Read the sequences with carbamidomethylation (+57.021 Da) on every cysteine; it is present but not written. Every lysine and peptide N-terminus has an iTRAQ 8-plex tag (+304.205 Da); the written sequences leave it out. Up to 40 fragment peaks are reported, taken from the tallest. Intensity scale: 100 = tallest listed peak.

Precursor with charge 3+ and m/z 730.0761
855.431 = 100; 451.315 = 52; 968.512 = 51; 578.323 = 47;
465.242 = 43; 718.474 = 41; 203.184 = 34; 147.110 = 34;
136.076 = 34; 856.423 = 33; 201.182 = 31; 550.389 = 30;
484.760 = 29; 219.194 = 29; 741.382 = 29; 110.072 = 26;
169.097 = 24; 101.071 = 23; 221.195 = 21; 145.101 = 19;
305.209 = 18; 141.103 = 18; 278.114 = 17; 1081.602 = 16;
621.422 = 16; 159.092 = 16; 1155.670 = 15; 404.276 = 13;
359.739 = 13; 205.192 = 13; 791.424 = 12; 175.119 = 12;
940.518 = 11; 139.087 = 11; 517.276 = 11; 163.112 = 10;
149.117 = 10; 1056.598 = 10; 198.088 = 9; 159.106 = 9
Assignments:
451.315 y1
550.389 y2
621.422 y3
718.474 y4
359.739 y4(2+)
465.242 b1
578.323 b2
741.382 b3
855.431 b4
968.512 b5
1081.602 b6
940.518 a5
141.103 internal PA-CO
169.097 internal PA
278.114 internal YN
101.071 Q immonium
136.076 Y immonium
305.209 tag ion
Matches:
1. CIYNLLQSSSPAVK [99%]
PTMs: only the fixed ones
Elemental formula: C83[13C]14H162N24[15N]2O28S
Theoretical neutral mass: 2187.2183 Da
Mass error: -5.4 ppm
Intensity explained: 59%
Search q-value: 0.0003
Precursor neutral mass: 2187.206 Da

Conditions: Source species: Capra hircus. Proteins were digested with trypsin. Mass spectrometer used: Q Exactive HF.